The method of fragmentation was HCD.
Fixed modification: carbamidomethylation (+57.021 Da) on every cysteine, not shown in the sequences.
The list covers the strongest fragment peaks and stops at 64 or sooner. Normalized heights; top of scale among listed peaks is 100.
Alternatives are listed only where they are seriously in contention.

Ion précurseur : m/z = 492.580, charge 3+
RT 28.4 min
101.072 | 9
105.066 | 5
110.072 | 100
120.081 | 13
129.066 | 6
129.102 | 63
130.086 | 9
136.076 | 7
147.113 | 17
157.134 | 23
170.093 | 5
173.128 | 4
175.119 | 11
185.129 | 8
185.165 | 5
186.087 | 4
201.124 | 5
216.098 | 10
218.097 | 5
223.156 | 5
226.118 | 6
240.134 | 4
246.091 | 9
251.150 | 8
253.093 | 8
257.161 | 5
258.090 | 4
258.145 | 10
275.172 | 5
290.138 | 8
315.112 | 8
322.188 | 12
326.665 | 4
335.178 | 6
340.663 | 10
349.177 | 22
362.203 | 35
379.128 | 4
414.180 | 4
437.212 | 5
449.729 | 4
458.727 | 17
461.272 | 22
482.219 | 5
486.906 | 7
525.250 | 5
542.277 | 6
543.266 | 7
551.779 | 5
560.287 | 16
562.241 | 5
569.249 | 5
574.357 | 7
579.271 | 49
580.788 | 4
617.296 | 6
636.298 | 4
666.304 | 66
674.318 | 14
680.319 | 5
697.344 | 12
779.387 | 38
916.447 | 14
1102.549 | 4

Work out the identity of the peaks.
110.072 immonium H, 120.081 immonium F, 173.128 int. LS-28, 175.119 y1, 201.124 int. LS, 218.097 int. NM-28, 223.156 int. HL-28, 226.118 b2-17, 246.091 int. NM, 251.150 int. HL, 258.090 int. PC, 290.138 y4(2+), 322.188 y2, 340.663 b6-17(2+), 349.177 b6(2+), 458.727 y7(2+), 482.219 y3, 486.906 prec-17(3+), 542.277 b5-18, 543.266 b5-17, 551.779 y9(2+), 560.287 b5, 562.241 y4-17, 579.271 y4, 617.296 y10(2+), 666.304 y5, 674.318 y11(2+), 680.319 b6-17, 697.344 b6, 779.387 y6, 916.447 y7, 1102.549 y9

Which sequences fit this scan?
KNMSVHLSPCFR
Chance of being right: 99%